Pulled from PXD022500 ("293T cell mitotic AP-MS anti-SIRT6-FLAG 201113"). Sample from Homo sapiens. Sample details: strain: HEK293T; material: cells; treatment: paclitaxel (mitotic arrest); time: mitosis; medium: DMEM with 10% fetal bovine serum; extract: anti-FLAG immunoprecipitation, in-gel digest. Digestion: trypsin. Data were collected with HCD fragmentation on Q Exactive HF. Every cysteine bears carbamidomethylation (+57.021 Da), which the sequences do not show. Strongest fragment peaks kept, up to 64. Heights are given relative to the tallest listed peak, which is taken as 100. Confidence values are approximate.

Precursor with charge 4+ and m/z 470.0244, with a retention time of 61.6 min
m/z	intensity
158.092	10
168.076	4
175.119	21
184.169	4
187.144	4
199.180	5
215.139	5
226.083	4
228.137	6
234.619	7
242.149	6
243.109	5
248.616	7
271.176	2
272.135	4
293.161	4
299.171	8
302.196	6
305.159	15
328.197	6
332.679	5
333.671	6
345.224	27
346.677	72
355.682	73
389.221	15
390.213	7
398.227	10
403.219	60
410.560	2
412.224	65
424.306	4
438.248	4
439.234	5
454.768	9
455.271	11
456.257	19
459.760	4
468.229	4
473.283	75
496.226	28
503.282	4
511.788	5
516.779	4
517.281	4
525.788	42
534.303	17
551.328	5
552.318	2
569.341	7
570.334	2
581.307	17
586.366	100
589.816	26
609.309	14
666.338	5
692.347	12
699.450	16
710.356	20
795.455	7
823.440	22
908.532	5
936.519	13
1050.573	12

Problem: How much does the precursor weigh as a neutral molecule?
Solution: Take the m/z, subtract 1.00728, multiply what remains by 4, and you get 1876.068 Da.

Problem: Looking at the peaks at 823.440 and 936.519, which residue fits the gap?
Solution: A difference of 113.079 is observed; it matches leucine or isoleucine (L/I), residue mass 113.084.

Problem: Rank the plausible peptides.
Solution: RDSHLTLLNQLLQGLR [confident, 99%]

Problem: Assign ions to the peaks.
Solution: 158.092 y(1)-NH3+, 175.119 y(1)+, 187.144 internal LT-CO, 215.139 internal LT, 242.149 internal QL, 243.109 internal NQ, 248.616 b(4)++, 271.176 y(2)-NH3+, 272.135 b(2)+, 299.171 internal LQG, 305.159 b(5)++, 328.197 y(3)-NH3+, 345.224 y(3)+, 346.677 b(6)-H2O++, 355.682 b(6)++, 403.219 b(7)-H2O++, 412.224 b(7)++, 455.271 y(4)-H2O+, 456.257 y(4)-NH3+, 459.760 b(8)-H2O++, 468.229 a(4)+, 473.283 y(4)+, 496.226 b(4)+, 516.779 b(9)-H2O++, 517.281 b(9)-H2O++ M+1, 525.788 b(9)++, 569.341 y(5)-NH3+, 581.307 b(10)-NH3++, 586.366 y(5)+, 589.816 b(10)++, 609.309 b(5)+, 692.347 b(6)-H2O+, 699.450 y(6)+, 710.356 b(6)+, 823.440 b(7)+, 908.532 a(8)+, 936.519 b(8)+, 1050.573 b(9)+

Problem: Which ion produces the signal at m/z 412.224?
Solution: The ion observed at m/z 412.224 is b(7)++. It represents the first 7 residues (RDSHLTL), charge 2+.

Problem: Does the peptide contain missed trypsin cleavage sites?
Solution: 1 in total, after R1.